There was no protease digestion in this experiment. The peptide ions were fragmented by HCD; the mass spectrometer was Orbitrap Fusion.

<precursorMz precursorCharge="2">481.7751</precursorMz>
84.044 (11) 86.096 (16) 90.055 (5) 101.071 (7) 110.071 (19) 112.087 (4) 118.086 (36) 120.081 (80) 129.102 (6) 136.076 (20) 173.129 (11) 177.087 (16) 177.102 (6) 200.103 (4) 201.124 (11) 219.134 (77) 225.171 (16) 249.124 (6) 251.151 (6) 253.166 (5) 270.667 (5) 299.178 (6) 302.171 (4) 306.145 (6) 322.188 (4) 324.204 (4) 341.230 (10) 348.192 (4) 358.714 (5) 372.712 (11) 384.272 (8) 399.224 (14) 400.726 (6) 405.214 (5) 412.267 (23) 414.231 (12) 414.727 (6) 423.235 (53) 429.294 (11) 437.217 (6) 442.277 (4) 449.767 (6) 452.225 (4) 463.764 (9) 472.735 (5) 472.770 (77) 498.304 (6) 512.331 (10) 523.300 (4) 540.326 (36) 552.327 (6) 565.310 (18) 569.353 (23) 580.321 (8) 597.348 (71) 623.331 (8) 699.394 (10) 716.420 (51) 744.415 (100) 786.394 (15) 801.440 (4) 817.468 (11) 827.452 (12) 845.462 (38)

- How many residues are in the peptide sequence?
  Its length is 9 residues.

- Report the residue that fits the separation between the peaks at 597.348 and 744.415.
  For a gap of 147.067, the match is phenylalanine (F), with residue mass 147.068.

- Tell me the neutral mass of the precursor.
  961.536 Da; that is (m/z − 1.00728) times 2.

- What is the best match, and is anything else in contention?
  * RIAAQGFTV (confidence 99%)

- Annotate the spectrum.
  84.044,imm(Q-NH3)
86.096,imm(L/I)
101.071,imm(Q)
112.087,imm(R-NH3)
118.086,y(1)
120.081,imm(F)
200.103,int. AQ
201.124,y(2)-H2O
219.134,y(2)
249.124,int. FT
253.166,b(2)-NH3
270.667,b(5)²⁺
299.178,b(6)²⁺
306.145,int. GFT
324.204,b(3)-NH3
341.230,b(3)
348.192,y(3)-H2O
372.712,b(7)²⁺
384.272,a(4)
405.214,y(4)-H2O
412.267,b(4)
414.231,b(8)-H2O²⁺
414.727,b(8)-NH3²⁺
423.235,b(8)²⁺
472.770,prec-H2O²⁺
512.331,a(5)
523.300,b(5)-NH3
540.326,b(5)
569.353,a(6)
580.321,b(6)-NH3
597.348,b(6)
716.420,a(7)
744.415,b(7)
817.468,a(8)
827.452,b(8)-H2O
845.462,b(8)

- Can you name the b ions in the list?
  b3, b4, b5, b6, b7 and b8.

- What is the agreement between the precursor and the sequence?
  Error in ppm: +1.2 (calculated m/z 481.7745).

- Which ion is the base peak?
  m/z 744.415 is assigned as b(7), that is, the first 7 residues (RIAAQGF), charge 1+.

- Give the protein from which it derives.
  HIG1 domain family member 2A, mitochondrial (HIGD2A, Q9BW72), residues 82 to 90.